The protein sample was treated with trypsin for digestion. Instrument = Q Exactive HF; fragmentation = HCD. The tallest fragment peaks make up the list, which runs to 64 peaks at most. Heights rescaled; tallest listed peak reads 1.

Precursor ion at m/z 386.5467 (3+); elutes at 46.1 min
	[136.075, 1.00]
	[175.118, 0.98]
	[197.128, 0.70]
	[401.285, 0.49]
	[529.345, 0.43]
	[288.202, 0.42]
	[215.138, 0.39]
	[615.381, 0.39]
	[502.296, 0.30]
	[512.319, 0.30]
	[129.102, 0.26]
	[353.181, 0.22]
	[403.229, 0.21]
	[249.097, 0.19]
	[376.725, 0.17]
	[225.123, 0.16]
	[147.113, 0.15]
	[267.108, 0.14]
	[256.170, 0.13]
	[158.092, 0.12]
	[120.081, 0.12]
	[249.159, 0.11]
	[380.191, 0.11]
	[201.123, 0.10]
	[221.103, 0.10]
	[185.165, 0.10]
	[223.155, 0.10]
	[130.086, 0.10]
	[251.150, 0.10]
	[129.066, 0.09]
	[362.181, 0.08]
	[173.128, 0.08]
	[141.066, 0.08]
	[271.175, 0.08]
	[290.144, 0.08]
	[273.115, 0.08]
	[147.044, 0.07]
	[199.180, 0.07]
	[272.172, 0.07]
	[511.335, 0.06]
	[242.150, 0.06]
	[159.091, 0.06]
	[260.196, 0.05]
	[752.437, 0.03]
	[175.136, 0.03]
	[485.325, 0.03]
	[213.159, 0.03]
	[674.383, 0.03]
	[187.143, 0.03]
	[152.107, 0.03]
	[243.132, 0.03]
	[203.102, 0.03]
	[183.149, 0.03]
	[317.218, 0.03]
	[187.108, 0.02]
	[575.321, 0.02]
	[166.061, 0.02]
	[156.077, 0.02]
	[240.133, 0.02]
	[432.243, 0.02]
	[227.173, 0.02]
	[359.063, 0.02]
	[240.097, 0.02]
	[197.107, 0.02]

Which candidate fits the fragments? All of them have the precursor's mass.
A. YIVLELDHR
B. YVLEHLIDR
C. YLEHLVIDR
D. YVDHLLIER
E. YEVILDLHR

Best fit: C
Match counts for b and y ions: 1 for A, 3 for B, 7 for C, 1 for D and 1 for E.

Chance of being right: 0.99
Marked peaks:
136.075 → immonium Y
158.092 → y1-NH3
175.118 → y1
249.159 → a2
273.115 → y2-NH3
290.144 → y2
362.181 → internal LEH-H2O
376.725 → y6^2
380.191 → internal LEH
403.229 → y3
432.243 → y7-H2O^2
502.296 → y4
615.381 → y5
752.437 → y6